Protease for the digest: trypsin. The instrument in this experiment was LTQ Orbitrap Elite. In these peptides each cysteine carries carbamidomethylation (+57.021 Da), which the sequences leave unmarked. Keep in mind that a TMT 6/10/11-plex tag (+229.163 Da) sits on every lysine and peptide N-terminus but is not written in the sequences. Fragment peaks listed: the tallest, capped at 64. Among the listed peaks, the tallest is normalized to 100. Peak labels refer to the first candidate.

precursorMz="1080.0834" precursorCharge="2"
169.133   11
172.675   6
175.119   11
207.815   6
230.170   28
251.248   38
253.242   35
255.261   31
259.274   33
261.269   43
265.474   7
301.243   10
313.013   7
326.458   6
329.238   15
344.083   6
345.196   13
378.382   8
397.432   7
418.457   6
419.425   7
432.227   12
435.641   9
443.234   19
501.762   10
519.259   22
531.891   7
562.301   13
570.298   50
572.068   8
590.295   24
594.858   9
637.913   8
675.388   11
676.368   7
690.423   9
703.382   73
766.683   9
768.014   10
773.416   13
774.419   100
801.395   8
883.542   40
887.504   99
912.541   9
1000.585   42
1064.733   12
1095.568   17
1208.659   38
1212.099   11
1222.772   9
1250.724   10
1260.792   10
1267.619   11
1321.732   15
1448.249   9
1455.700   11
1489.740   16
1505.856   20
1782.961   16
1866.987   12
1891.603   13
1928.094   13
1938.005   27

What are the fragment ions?
175.12: y1+; 345.20: b1+; 432.23: b2+; 519.26: b3+; 590.30: b4+; 703.38: b5+; 774.42: b6+; 887.50: b7+; 1000.59: b8+; 570.30: y5-CH4SO+; 1208.66: y11-CH4SO+; 1505.86: y14-CH4SO+; 562.30: a4+; 675.39: a5+; 230.17: whole tag

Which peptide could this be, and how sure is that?
DSSALAILPVTLDTPM[Oxidation]NR
Estimated confidence: 99%
Competing matches: none

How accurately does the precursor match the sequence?
Theory gives m/z 1080.0826; the error is then +0.7 ppm.

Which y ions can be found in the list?
y1.